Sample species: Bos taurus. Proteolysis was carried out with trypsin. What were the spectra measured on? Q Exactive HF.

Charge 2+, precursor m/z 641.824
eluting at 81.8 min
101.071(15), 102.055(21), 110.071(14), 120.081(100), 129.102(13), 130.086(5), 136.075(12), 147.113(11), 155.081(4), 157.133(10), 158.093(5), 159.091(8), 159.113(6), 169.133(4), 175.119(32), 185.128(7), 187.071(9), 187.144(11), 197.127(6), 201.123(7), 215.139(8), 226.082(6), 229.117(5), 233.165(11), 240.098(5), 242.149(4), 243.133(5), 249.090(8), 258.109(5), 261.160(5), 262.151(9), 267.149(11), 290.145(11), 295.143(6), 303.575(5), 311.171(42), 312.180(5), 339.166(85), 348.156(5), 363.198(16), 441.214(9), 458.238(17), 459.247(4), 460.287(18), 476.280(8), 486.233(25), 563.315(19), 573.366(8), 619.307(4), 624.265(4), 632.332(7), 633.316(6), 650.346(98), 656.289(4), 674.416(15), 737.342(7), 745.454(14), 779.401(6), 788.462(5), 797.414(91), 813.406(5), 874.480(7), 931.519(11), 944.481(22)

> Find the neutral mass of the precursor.
The neutral mass is 1281.633 Da, from (m/z − 1.00728) × 2.

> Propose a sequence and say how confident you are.
[Gln->pyro-Glu]-QNLFFSSLTSR
Reliability: 99%

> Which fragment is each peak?
- 175.119: y1
- 262.151: y2
- 363.198: y3
- 476.280: y4
- 563.315: y5
- 650.346: y6
- 797.414: y7
- 944.481: y8
- 226.082: b2
- 339.166: b3
- 486.233: b4
- 158.093: y1-NH3
- 632.332: y6-H2O
- 779.401: y7-H2O
- 311.171: a3
- 458.238: a4
- 633.316: precursor-NH3 2+
- 187.144: int. LT-CO
- 197.127: int. LT-H2O
- 201.123: int. SL
- 215.139: int. LT
- 233.165: int. LF-CO
- 261.160: int. LF
- 267.149: int. FF-CO
- 295.143: int. FF
- 101.071: Imm-Q
- 120.081: Imm-F